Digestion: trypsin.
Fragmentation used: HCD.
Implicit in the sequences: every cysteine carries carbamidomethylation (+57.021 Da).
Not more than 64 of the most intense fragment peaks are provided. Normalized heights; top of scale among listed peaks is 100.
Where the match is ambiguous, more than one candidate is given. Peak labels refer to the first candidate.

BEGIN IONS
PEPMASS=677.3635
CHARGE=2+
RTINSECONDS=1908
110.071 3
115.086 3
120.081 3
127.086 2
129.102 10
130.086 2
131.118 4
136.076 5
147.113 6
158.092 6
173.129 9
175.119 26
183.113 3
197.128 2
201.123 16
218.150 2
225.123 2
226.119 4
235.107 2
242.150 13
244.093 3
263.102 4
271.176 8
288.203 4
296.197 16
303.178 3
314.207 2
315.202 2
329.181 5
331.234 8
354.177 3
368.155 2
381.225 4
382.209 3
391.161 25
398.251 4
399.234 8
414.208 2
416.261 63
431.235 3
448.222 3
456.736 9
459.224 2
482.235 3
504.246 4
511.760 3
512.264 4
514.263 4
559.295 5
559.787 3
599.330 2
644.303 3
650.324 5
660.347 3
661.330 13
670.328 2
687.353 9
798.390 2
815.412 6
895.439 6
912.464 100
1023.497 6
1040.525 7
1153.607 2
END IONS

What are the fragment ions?
158.092 y1-NH3; 173.129 a2; 175.119 y1; 183.113 b2-H2O; 201.123 b2; 226.119 internal QP; 242.150 internal LQ; 296.197 b3-H2O; 303.178 y2; 314.207 b3; 329.181 internal SLQ; 354.177 internal QPQ; 414.208 y3-NH3; 431.235 y3; 448.222 y7-NH3++; 456.736 y7++; 482.235 internal QPQQ; 559.295 y4; 670.328 y5-NH3; 687.353 y5; 798.390 y6-NH3; 815.412 y6; 895.439 y7-NH3; 912.464 y7; 1023.497 y8-NH3; 1040.525 y8; 1153.607 y9

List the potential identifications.
LSLQPQQQQQR (prob. 0.99)